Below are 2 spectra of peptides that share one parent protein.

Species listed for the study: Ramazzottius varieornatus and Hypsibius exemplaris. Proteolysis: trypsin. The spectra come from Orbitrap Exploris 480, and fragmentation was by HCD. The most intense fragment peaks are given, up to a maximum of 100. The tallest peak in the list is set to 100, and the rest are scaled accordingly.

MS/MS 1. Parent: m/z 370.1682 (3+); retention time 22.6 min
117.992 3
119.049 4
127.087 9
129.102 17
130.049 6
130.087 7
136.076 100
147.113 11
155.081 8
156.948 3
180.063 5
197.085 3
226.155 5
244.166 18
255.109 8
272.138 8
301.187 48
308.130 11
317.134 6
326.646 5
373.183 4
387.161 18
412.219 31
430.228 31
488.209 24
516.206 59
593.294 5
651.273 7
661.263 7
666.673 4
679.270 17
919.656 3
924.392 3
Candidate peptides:
* DRDEYEGPK: 0.99
What each peak is: 147.113 (y1); 244.166 (y2); 301.187 (y3); 430.228 (y4); 593.294 (y5); 272.138 (b2); 387.161 (b3); 516.206 (b4); 679.270 (b5); 129.102 (y1-18); 130.087 (y1-17); 226.155 (y2-18); 412.219 (y4-18); 255.109 (b2-17); 661.263 (b5-18); 488.209 (a4); 651.273 (a5); 127.087 (int. GP-28); 155.081 (int. GP); 136.076 (Imm-Y)

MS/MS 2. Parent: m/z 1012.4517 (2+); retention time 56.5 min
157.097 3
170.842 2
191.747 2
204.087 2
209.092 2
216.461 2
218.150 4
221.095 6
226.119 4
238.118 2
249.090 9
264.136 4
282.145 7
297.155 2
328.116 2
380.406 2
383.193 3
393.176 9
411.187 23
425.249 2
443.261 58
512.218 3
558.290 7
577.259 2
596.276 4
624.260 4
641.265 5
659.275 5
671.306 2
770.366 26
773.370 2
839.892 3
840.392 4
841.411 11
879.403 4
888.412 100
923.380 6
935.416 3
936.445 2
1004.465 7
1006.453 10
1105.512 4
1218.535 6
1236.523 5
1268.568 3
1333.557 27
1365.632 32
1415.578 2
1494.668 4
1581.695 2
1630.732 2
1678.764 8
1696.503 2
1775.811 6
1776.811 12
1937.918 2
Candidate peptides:
* M[+15.9949]TPPSEPYTYAPDDPQAK: 0.99
What each peak is: 218.150 (y2); 443.261 (y4); 558.290 (y5); 770.366 (y7); 841.411 (y8); 1004.465 (y9); 1105.512 (y10); 1268.568 (y11); 1365.632 (y12); 1494.668 (y13); 1581.695 (y14); 1678.764 (y15); 839.892 (y15(2+)); 1775.811 (y16); 888.412 (y16(2+)); 249.090 (b2); 659.275 (b6); 425.249 (y4-18); 879.403 (y16-18(2+)); 282.145 (b3-64); 512.218 (b5-18); 641.265 (b6-18); 1236.523 (b11-18); 1333.557 (b12-18); 221.095 (a2); 226.119 (int. PQ); 297.155 (int. PQA); 328.116 (int. PDD); 383.193 (int. TPPS); 411.187 (int. PPSE); 624.260 (int. PDDPQA); 671.306 (int. PPSEPY); 840.392 (y15(2+) M+1); 1776.811 (y16 M+1)

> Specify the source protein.
Uncharacterized protein (RvY_07384-1, A0A1D1V1Y9, Ramazzottius varieornatus).

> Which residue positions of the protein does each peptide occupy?
MTPPSEPYTYAPDDPQAK (40-57), DRDEYEGPK (381-389).

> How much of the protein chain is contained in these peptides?
Of the 544 residues in the protein, the peptides cover 27, or 5%.